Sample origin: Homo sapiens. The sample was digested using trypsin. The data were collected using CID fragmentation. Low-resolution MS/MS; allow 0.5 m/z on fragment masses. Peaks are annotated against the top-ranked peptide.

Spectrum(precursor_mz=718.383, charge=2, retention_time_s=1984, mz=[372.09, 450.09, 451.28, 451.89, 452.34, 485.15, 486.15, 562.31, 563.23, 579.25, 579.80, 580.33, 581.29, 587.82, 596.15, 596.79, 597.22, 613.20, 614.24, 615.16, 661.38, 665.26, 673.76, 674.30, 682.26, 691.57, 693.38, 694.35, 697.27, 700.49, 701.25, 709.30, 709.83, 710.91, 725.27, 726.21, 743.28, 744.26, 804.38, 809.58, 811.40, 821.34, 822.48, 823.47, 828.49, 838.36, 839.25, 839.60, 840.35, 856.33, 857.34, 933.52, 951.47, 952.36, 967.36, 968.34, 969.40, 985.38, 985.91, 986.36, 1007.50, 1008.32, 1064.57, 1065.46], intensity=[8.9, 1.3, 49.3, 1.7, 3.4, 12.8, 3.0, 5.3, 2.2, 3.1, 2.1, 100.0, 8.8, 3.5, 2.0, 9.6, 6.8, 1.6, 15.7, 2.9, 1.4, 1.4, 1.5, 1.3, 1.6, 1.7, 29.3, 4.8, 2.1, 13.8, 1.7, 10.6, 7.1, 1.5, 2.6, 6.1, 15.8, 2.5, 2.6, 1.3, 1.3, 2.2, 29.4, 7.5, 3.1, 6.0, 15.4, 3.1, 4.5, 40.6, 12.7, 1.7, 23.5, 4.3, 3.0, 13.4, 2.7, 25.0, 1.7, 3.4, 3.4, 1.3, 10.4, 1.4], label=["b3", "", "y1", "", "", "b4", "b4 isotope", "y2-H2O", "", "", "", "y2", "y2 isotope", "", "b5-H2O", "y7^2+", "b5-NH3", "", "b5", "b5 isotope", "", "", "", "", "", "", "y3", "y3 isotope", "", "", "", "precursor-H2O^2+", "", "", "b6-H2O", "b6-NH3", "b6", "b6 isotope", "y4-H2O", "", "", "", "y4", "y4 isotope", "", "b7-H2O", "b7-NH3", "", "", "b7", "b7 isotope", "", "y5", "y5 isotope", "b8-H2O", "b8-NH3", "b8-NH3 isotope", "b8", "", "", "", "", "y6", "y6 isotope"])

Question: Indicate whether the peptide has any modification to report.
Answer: Modified: yes (a TMTpro tag on K9).

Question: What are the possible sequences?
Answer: NEQLEEIEK(tmtpro)
Certainty: almost certain
Lower-ranked matches: none close

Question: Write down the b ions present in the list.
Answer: b3, b4, b5, b6, b7 and b8.

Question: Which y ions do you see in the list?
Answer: y1, y2, y3, y4, y5, y6 and y7.